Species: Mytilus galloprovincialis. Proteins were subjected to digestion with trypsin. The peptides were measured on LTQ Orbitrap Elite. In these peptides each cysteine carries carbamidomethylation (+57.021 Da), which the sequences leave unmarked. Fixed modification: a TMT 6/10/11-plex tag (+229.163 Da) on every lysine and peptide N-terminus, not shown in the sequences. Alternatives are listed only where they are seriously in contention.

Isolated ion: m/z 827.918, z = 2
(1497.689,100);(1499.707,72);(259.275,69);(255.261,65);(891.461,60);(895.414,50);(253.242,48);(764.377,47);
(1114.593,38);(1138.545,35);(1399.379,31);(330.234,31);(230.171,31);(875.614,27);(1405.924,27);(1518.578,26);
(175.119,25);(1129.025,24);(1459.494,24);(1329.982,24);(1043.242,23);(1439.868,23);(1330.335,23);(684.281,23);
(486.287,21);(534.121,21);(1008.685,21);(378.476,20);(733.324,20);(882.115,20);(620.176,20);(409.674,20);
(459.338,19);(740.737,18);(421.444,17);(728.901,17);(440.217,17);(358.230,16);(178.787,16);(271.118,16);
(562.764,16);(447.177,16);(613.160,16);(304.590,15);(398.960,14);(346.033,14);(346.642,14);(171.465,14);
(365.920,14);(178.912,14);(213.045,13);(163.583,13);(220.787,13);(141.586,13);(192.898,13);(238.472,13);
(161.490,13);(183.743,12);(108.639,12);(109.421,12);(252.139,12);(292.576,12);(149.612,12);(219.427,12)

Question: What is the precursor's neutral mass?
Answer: Mass (neutral) 1653.821 Da, computed as (m/z − 1.00728) × 2.

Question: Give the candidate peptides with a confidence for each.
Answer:
- QQYDMIELTER (0.98)

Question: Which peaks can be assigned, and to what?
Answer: y7 (891.461), b5 (895.414), b4 (764.377), a1 (330.234), whole tag (230.171), y1 (175.119), b2 (486.287), b1 (358.230)